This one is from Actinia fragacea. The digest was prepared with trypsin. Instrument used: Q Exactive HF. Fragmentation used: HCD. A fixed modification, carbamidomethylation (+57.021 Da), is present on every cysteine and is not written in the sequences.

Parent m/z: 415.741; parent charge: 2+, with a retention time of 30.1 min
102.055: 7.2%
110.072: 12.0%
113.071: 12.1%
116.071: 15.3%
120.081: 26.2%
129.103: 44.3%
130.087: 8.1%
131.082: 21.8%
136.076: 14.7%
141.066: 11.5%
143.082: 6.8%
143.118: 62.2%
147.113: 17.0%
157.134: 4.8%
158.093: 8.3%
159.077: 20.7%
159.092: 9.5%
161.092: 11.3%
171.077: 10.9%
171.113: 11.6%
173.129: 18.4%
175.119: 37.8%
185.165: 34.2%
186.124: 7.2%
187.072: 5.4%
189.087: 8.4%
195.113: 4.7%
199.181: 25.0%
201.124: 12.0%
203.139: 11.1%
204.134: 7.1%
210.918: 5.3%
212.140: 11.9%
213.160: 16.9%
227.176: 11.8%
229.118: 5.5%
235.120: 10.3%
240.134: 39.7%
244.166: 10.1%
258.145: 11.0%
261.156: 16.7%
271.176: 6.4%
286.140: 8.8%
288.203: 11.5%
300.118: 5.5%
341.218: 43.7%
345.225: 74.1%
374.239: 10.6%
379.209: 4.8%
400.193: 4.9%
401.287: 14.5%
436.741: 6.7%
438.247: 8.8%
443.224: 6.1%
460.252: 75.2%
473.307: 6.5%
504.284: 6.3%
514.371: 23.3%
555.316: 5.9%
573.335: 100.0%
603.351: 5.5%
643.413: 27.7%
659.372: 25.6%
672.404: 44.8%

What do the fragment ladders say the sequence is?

Given a precursor m/z of 415.741 and a charge of 2+, the neutral mass equals 829.467 Da.

y ions in order from the C-terminus, measured from water plus a proton (19.018):
y1 175.119: +156.101 = R
y2 288.203: +113.084 = L/I
y3 345.225: +57.022 = G
y4 460.252: +115.027 = D
y5 573.335: +113.083 = L/I
y6 672.404: +99.069 = V
From: last y ion; to: whole peptide (MH+); difference: 158.07 = possibly A + S, or G + T (order not shown)

The b ladder begins at 1.007 (a proton) and is read from the N-terminus:
b2 159.077: +158.070 = possibly A + S, or G + T (order not shown)
b3 258.145: +99.068 = V

So far the sequence reads (158.070 Da)VLDGLR, with masses in place of the unread parts. Any L could be I.

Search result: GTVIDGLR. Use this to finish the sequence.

- GT: calculated 158.069, observed 158.070
Peptide mass: 829.466 Da (calculated).

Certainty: almost certain, 99%
Fragment matches: 573.335 [y5], 460.252 [y4], 345.225 [y3], 143.118 [GL-CO internal], 672.404 [y6], 240.134 [b3-H2O], 175.119 [y1], 185.165 [VI-CO internal], 131.082 [a2], 159.077 [b2], 173.129 [TV-CO internal], 213.160 [VI internal], 201.124 [TV internal], 171.113 [GL internal], 288.203 [y2], 141.066 [b2-H2O], 258.145 [b3], 286.140 [IDG internal], 158.093 [y1-NH3], 271.176 [y2-NH3], 443.224 [y4-NH3], 229.118 [ID internal]